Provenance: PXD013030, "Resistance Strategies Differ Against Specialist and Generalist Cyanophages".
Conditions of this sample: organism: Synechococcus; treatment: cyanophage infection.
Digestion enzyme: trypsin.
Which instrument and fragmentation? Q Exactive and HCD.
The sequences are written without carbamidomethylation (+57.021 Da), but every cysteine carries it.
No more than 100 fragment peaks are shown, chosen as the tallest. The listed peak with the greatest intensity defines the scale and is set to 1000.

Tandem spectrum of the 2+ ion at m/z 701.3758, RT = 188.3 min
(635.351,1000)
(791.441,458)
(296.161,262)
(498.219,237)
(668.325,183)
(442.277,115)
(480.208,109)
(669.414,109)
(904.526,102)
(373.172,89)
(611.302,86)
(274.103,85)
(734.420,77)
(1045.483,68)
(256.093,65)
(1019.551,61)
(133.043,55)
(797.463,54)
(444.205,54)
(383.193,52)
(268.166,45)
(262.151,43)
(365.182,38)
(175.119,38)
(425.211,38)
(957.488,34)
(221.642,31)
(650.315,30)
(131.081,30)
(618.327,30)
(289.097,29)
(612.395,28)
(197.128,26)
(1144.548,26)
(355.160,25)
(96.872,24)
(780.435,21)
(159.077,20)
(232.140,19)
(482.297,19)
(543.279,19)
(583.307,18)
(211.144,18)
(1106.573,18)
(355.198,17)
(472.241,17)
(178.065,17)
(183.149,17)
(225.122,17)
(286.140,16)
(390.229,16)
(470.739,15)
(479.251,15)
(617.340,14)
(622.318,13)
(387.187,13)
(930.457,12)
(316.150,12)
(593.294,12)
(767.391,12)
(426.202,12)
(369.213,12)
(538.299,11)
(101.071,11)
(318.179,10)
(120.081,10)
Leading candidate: (pyro)-QIASDLGVPLYSR
ID confidence: near certain
PTMs: cyclisation to pyroglutamate on the N-terminus; Chemical formula: C63H100N16O20; Calculated mass: 1400.7300 Da; Error: +5.0 ppm; Intensity explained: 79%; Bonds covered: 11 of 12; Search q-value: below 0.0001; Neutral mass: 1400.737 Da; Residues the ladder does not order: Q1-I2
Identified fragments: y1 at 175.119, y2 at 262.151, y3 at 425.211, y4 at 538.299, y5 at 635.351, y6 at 734.420, y7 at 791.441, y8 at 904.526, y9 at 1019.551, b2 at 225.122, b3 at 296.161, b4 at 383.193, b5 at 498.219, b6 at 611.302, b7 at 668.325, b8 at 767.391, y5-18 at 617.340, y5-17 at 618.327, b4-18 at 365.182, b5-18 at 480.208, b6-18 at 593.294, b7-18 at 650.315, a2 at 197.128, a3 at 268.166, a4 at 355.198, a6 at 583.307, int. AS-28 at 131.081, int. AS at 159.077, int. PL-28 at 183.149, int. PL at 211.144, int. ASD-18 at 256.093, int. ASD at 274.103, int. DLG at 286.140, int. SDL at 316.150, int. SDLG at 373.172, int. IASD at 387.187, immonium Q at 101.071